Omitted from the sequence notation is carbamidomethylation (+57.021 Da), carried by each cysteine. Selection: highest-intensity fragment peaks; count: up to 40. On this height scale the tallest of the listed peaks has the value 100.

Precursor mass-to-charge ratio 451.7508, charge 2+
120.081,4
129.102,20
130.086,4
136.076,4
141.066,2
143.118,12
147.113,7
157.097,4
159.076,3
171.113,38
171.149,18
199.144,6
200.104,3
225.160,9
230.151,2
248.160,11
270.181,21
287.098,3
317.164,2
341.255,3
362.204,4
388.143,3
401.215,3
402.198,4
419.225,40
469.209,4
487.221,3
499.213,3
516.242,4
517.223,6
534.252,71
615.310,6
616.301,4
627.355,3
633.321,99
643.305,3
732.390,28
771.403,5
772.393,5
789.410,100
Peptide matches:
* LGVVDGNTK (near certain, 99%)
PTMs: none; Chemical formula: C38H67N11O14; Calculated monoisotopic mass: 901.4869 Da; Bond coverage: 8 of 8; Neutral mass: 901.487 Da; Order not shown by the fragments: none
Assigned peaks:
- y1, 147.11
- y2, 248.16
- y3, 362.20
- y4, 419.23
- y5, 534.25
- y6, 633.32
- y6++, 317.16
- y7, 732.39
- y8, 789.41
- b2, 171.11
- b3, 270.18
- y1-H2O, 129.10
- y1-NH3, 130.09
- y2-H2O, 230.15
- y4-H2O, 401.22
- y4-NH3, 402.20
- y5-H2O, 516.24
- y5-NH3, 517.22
- y6-H2O, 615.31
- y8-H2O, 771.40
- a2, 143.12
- int(GV), 157.10
- int(VV-CO), 171.15
- int(VV), 199.14
- int(DGN), 287.10
- int(DGNT), 388.14

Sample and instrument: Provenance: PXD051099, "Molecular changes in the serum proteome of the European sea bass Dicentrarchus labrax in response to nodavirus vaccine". Sample: Dicentrarchus labrax. Experimental condition: material: blood serum. Proteins were proteolysed with trypsin. Analysis was carried out on Orbitrap Exploris 480.